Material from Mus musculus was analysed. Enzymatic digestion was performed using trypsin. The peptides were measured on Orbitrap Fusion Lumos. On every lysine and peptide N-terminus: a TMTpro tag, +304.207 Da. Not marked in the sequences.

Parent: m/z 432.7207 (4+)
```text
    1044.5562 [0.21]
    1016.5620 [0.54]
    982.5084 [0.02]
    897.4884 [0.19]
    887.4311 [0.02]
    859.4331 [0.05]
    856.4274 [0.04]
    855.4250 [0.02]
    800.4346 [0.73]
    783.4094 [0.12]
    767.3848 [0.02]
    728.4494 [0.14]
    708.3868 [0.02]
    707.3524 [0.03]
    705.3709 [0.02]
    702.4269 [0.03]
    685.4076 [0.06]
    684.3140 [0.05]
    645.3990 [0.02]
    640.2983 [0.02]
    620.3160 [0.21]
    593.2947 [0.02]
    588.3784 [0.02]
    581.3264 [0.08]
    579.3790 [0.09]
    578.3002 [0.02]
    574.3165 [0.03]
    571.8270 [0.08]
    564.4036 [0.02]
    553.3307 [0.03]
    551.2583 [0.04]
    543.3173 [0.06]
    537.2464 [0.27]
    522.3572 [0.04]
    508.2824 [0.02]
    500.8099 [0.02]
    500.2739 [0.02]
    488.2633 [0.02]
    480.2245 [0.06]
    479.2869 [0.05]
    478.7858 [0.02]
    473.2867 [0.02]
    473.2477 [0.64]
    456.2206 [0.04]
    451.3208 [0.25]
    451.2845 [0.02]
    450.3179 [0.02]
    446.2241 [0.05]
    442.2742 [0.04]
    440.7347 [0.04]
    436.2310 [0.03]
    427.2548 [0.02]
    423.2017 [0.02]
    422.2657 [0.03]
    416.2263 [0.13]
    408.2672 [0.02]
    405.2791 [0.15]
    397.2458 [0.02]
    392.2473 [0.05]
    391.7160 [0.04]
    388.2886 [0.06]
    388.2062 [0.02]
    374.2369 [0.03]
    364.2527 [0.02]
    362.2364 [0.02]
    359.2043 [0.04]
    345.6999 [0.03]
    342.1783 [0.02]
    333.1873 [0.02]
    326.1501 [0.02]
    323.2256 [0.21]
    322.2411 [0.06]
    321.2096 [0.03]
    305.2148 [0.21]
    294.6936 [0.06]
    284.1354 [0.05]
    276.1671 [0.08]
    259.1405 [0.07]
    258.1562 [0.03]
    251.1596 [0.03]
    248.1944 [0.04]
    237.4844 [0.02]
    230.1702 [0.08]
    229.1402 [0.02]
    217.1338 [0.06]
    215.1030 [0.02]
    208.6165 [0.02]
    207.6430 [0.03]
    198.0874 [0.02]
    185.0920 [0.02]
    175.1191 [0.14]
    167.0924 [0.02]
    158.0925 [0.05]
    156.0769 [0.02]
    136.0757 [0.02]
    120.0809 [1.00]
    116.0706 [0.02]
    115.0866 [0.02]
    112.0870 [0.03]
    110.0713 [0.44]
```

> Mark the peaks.
mz,ion
175.1191,y1 +R
276.1671,y2 +T
423.2017,y3 +M(ox)
480.2245,y4 +G
537.2464,y5 +G
684.3140,y6 +F
392.2473,b1 +S
685.4076,b3 +HR
229.1402,b3^3
800.4346,b4 +D
897.4884,b5 +P
1044.5562,b6 +F
158.0925,y1-NH3
258.1562,y2-H2O
259.1405,y2-NH3
359.2043,y3-CH4SO
416.2263,y4-CH4SO
473.2477,y5-CH4SO
620.3160,y6-CH4SO
767.3848,y7-CH4SO
783.4094,b4-NH3
391.7160,b4-H2O^2
440.7347,b5-NH3^2
364.2527,a1
1016.5620,a6
110.0713,immonium H
112.0870,immonium R-NH3
120.0809,immonium F
305.2148,cleaved tag

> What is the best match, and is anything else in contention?
SHRDPFFGGM(ox)TR
Estimated probability: 99%